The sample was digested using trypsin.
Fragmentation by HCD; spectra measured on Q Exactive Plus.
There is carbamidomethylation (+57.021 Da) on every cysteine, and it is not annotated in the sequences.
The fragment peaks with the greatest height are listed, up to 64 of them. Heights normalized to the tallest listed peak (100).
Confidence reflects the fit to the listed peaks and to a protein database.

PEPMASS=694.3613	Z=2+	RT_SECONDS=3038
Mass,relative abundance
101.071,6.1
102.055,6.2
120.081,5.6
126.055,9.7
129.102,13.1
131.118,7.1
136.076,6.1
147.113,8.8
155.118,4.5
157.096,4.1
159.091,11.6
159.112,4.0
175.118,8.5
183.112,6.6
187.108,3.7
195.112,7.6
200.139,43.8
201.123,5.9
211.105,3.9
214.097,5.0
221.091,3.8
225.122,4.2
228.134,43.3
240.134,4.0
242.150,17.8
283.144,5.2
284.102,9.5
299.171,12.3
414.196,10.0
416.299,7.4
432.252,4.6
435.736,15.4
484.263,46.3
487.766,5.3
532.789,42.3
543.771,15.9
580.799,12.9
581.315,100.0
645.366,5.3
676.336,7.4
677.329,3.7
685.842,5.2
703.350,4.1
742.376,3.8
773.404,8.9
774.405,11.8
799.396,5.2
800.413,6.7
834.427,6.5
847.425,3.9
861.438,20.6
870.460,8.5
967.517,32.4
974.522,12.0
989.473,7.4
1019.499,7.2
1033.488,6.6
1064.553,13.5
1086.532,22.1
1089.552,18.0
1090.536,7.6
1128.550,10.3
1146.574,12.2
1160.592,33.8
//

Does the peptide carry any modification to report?
No modification to report.

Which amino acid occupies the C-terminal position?
K, that is, lysine.

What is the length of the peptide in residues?
Residue count: 12.

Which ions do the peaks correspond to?
immonium E	102.055
y1-H2O	129.102
y1	147.113
a2	200.139
b2-NH3	211.105
b2	228.134
b3	299.171
b4	414.196
y3	416.299
y8++	487.766
y10++	580.799
y5	645.366
precursor-NH3++	685.842
y6	774.405
y7	861.438
y8	974.522
y9	1089.552
y10	1160.592

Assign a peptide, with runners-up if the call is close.
NLADLSENDIRK [99%]

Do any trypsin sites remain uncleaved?
Missed after R11; count 1.

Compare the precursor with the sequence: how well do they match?
Theoretical m/z 694.3624; mass error -1.6 ppm.